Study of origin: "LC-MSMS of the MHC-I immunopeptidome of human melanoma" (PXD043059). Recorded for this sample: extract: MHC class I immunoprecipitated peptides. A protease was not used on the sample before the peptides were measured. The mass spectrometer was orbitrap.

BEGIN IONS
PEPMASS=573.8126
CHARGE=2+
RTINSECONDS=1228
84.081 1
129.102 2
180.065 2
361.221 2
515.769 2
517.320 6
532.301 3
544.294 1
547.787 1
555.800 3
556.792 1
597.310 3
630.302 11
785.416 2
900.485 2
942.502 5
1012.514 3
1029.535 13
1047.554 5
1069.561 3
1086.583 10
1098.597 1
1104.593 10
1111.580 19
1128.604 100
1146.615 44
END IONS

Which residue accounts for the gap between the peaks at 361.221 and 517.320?
The peaks are 156.099 apart, matching arginine (R) with residue mass 156.101.

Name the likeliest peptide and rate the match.
RVMQDRRSV
How sure: very strong, 99%
Could also be: none found

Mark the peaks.
y3 (361.221) | y4 (517.320) | b5 (630.302) | b7 (942.502) | b8-NH3 (1012.514) | b8 (1029.535) | p (1146.615)

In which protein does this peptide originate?
FERM domain-containing protein 6 (FRMD6, Q96NE9), residues 10 to 18.

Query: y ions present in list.
y3 and y4.

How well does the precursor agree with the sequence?
Calculation gives m/z 573.8117, hence an error of +1.6 ppm.